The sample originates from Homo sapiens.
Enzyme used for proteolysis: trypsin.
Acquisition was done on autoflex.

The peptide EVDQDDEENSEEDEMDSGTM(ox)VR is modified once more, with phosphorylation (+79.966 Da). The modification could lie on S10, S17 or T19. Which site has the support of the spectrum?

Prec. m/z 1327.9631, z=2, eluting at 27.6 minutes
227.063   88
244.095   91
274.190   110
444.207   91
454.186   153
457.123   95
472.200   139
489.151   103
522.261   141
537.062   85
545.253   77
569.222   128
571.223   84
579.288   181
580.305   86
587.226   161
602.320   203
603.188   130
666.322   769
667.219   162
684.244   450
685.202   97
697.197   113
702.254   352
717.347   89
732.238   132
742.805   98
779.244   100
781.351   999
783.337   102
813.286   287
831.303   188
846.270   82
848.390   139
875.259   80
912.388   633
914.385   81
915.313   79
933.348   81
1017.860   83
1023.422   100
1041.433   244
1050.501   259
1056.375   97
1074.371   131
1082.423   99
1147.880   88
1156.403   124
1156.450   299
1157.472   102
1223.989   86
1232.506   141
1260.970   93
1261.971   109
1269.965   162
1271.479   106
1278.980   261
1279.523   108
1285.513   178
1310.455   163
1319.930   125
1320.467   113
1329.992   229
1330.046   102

Ion evidence (y6 at 666.322, y7 at 781.351 and y8 at 912.388) fits S10, not S17. S10 fits y6 at 666.322, y7 at 781.351 and y8 at 912.388; the alternative, T19, fails to. Site: S10. Peptide: EVDQDDEENS(ph)EEDEMDSGTM(ox)VR.

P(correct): 0.99
Explained peaks: y2 at 274.190 | a4 at 444.207 | b4-H2O at 454.186 | b4 at 472.200 | y4 at 522.261 | b5-H2O at 569.222 | y5 at 579.288 | b5 at 587.226 | y6-CH4SO at 602.320 | y6 at 666.322 | b6-H2O at 684.244 | b6 at 702.254 | y7-CH4SO at 717.347 | y7 at 781.351 | b7-H2O at 813.286 | b7 at 831.303 | y8-CH4SO at 848.390 | y8 at 912.388 | y9-H2O at 1023.422 | y9 at 1041.433 | b9-H2O at 1056.375 | b9 at 1074.371 | y19-NH3++ at 1147.880 | y19++ at 1156.403 | y10 at 1156.450 | parent-H3PO4++ at 1278.980 | y11 at 1285.513